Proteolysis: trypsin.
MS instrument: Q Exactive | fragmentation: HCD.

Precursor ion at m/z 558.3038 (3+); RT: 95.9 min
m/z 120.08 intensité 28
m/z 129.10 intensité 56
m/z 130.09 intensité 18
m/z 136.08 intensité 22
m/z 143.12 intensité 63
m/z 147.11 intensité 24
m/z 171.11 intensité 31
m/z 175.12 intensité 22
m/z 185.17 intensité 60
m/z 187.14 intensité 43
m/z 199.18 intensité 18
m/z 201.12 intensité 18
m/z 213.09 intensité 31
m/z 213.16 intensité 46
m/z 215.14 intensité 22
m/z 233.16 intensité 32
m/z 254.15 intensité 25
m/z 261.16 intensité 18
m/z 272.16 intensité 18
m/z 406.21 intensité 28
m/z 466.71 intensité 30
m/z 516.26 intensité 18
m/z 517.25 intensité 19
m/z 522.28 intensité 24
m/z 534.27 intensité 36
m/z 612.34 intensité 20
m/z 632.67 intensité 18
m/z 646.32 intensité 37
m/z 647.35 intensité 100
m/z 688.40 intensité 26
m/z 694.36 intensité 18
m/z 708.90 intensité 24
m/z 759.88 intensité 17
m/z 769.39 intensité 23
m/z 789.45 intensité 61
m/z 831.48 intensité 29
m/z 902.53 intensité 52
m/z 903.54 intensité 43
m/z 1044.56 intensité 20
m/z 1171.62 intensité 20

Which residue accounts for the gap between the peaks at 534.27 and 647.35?
Spacing 113.08 -> leucine or isoleucine (L/I), residue mass 113.08.

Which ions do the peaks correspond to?
647.35: y5
143.12: a2
129.10: y1-H2O
534.27: y4
171.11: b2
831.48: y7
406.21: y3
254.15: b3-H2O
147.11: y1
522.28: y9 2+
517.25: y4-NH3
272.16: b3
130.09: y1-NH3

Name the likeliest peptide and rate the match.
AVTISGTPDAIIQC(cam)VK
Reliability: confident, 99%

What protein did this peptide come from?
Poly(rC)-binding protein 3 (Pcbp3, P57722), residues 177 to 192.

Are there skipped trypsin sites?
There are none.

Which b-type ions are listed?
b2 and b3.